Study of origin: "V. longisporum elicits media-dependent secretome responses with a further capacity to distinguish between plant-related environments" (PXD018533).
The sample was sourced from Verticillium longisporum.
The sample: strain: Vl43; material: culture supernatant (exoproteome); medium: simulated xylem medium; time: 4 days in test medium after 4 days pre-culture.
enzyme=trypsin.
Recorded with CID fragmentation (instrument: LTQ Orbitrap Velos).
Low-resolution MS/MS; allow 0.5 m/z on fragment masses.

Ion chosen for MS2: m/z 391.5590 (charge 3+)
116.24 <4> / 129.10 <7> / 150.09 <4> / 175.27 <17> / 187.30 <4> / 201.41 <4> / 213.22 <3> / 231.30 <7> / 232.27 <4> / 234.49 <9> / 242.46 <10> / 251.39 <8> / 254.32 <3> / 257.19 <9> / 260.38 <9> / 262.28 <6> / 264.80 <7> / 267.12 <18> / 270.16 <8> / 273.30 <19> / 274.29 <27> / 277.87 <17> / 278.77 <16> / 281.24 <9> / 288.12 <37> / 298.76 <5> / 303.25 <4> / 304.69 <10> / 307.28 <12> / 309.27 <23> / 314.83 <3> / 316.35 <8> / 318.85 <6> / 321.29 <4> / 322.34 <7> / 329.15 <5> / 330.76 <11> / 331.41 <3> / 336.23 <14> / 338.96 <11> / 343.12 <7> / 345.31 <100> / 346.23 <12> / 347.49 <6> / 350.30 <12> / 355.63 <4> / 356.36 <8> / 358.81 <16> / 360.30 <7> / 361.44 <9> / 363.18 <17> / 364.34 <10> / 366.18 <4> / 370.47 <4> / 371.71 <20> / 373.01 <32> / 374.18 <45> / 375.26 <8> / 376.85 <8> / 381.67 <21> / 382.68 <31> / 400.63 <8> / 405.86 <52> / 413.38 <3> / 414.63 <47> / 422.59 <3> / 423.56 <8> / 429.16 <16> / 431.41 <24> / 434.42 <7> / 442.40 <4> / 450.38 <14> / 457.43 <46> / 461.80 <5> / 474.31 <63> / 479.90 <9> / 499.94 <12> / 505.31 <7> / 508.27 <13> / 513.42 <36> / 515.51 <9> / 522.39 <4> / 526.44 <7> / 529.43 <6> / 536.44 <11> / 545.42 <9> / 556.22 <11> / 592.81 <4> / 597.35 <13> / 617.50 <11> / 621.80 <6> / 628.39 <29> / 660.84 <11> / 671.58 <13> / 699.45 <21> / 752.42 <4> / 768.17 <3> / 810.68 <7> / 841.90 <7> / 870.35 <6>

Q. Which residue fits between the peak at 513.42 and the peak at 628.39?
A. The gap amounts to 114.97; the matching residue is aspartate (D) at residue mass 115.03.

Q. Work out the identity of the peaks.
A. 175.27 [y1]; 274.29 [y2]; 345.31 [y3]; 474.31 [y4]; 545.42 [y5]; 273.30 [y5^2]; 330.76 [y6^2]; 442.40 [b4]; 513.42 [b5]; 628.39 [b6]; 314.83 [b6^2]; 699.45 [b7]; 350.30 [b7^2]; 414.63 [b8^2]; 450.38 [b9^2]; 499.94 [b10^2]; 405.86 [b8-H2O^2]; 257.19 [y2-NH3 or b5^2]

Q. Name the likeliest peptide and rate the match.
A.
  KISLADAEAVR (99%)

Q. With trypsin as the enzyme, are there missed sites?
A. 1 altogether: after K1.

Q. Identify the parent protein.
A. Gluconolactonase like protein (HYQ45_004101, A0A8I3AUL3), residues 133 to 143; number of other genes with the same peptide: 1.

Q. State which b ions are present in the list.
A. b4, b5, b6, b7, b8, b9 and b10.

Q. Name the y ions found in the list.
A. y1, y2, y3, y4, y5 and y6.